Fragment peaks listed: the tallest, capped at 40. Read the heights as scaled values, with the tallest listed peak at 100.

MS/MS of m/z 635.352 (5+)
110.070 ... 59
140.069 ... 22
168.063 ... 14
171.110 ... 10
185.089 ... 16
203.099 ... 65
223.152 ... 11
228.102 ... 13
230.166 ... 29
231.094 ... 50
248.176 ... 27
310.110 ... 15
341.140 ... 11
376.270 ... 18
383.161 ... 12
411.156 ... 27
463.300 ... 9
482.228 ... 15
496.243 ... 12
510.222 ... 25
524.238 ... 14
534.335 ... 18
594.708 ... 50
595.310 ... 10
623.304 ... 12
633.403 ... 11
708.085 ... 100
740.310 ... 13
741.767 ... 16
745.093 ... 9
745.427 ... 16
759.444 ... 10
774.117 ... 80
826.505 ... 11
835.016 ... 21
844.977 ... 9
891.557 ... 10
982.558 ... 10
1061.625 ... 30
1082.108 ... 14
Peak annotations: 708.09 [y15^3+] | 774.12 [y17^3+] | 203.10 [a2] | 110.07 [immonium H] | 231.09 [b2] | 594.71 [y12^3+] | 1061.63 [y15^2+] | 230.17 [intact tag] | 411.16 [internal TGDH] | 835.02 [y11^2+] | 534.34 [y3] | 376.27 [y1] | 741.77 [y16^3+] | 185.09 [internal PS] | 310.11 [internal GDH] | 740.31 [b7] | 826.51 [y11-NH3^2+] | 633.40 [y4] | 341.14 [internal PQD] | 891.56 [y12^2+] | 171.11 [internal VA] | 463.30 [y2]
Match: TEVTGDHIPTPQDLPQRK(tmt)PSLVASK(tmt)
Posterior probability: 0.90
Mods: a TMT 6/10/11-plex tag on K18 and a TMT 6/10/11-plex tag on K25
Explained intensity: 72%
Bonds covered: 11 of 24
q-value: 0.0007
Taxon: Mus musculus
Neutral mass: 3171.724 Da
Order taken from the database: T1-E2, V3-H7, P11-D13, P15-L21

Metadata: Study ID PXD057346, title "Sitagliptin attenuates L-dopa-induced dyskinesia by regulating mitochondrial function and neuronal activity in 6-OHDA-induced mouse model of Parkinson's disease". The specimen is from Mus musculus. The sample: run type: fraction series; material: striatum; mixed conditions: vehicle + L-dopa and sitagliptin + L-dopa; fraction: fraction 03. Enzyme used for proteolysis: trypsin. Instrument: Orbitrap Exploris 240; fragmentation: HCD.